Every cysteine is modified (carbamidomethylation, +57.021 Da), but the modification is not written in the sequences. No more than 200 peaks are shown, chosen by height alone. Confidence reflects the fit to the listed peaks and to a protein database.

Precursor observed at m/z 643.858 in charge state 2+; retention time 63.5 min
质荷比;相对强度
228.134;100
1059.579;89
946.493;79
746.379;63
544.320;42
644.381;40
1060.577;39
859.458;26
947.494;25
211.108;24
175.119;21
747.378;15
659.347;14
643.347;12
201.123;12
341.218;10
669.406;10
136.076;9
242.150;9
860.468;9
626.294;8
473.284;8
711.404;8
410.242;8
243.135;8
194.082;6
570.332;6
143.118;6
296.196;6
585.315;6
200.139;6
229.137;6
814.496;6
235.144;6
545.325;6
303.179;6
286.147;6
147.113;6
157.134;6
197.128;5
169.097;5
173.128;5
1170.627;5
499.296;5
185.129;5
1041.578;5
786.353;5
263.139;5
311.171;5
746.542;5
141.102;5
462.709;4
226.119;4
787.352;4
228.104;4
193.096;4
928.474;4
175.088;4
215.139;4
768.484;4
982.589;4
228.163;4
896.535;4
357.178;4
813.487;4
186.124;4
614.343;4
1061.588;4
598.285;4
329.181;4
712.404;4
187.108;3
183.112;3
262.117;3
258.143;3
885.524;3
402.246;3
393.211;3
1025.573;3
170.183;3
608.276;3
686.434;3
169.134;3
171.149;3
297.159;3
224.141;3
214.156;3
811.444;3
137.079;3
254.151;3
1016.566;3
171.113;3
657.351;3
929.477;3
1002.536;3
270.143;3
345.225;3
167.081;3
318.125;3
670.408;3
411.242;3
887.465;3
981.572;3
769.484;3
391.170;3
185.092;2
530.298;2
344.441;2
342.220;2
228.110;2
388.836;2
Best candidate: VQLSISDAAVQR
Confidence: 99%
PTMs: none; Formula: C54H95N17O19; Backbone bonds with an ion: 10 of 11; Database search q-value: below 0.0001; Protein match: Transcriptional regulator, GntR family (Rmet_5100, Q1LD17); Protein positions: 170-181; Taxon: Cupriavidus metallidurans; Neutral mass: 1285.701 Da; Order not fixed by the main ion series: V1-Q2
Fragment ions: y1 = 175.119, y2 = 303.179, y3 = 402.246, y4 = 473.284, y5 = 544.320, y6 = 659.347, y7 = 746.379, y8 = 859.458, y9 = 946.493, y10 = 1059.579, y10++ = 530.298, b2 = 228.134, b3 = 341.218, y10-H2O = 1041.578, y11-H2O++ = 585.315, b2-NH3 = 211.108, b4-H2O = 410.242, a2 = 200.139, internal-AV-CO = 143.118, internal-AV = 171.113, internal-LS-CO = 173.128, internal-LS-H2O = 183.112, internal-LS = 201.123, internal-QL-CO = 214.156, internal-QL = 242.150, internal-QLS-H2O = 311.171, internal-QLS = 329.181, internal-DAAV = 357.178, b2 iso1 = 229.137, b3 iso1 = 342.220, b4-H2O iso1 = 411.242, y5 iso1 = 545.325, y7 iso1 = 747.378, y8 iso1 = 860.468, y9 iso1 = 947.494, y10 iso1 = 1060.577, y10 iso2 = 1061.588
Likely also present: FNEQVVAPLNR (2+, m/z 643.85): b2 = 262.117, y4 = 499.296, y5 = 570.332, y6 = 669.406, y8 = 896.535, y9 = 1025.573

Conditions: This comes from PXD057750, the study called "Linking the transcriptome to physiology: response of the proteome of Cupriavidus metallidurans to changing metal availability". This sample is of Cupriavidus metallidurans CH34 origin. Sample conditions: medium: Tris-buffered mineral salt medium with sodium gluconate. The digest was prepared with trypsin. Instrument: Orbitrap Exploris 480, HCD.